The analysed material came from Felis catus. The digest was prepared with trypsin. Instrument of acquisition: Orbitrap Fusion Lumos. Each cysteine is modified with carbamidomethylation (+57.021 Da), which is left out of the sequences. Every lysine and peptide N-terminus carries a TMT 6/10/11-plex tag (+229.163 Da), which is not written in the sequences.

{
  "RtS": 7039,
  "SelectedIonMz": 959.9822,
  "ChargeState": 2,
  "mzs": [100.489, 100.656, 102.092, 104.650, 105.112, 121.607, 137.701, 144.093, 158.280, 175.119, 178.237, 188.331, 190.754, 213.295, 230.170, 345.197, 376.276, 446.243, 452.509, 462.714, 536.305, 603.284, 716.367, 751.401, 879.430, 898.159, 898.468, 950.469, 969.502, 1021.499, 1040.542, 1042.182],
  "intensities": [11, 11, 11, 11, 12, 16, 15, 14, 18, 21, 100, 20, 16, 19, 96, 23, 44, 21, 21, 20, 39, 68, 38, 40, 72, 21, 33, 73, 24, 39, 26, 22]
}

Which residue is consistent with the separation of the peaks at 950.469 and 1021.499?
The match is alanine (A): gap 71.030, residue mass 71.037.

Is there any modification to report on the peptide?
The answer is no.

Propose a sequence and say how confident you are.
DEELYAAFSQCK (firm, 99%)

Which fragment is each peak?
- 230.170: whole tag
- 345.197: b1
- 376.276: y1
- 446.243: a2
- 536.305: y2
- 603.284: b3
- 716.367: b4
- 751.401: y4
- 879.430: b5
- 898.468: y5
- 950.469: b6
- 969.502: y6
- 1021.499: b7
- 1040.542: y7

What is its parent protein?
Amidohydrolase-related domain-containing protein (DPYS, A0ABI7YJM2), residues 172 to 183.

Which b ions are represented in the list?
b1, b3, b4, b5, b6 and b7.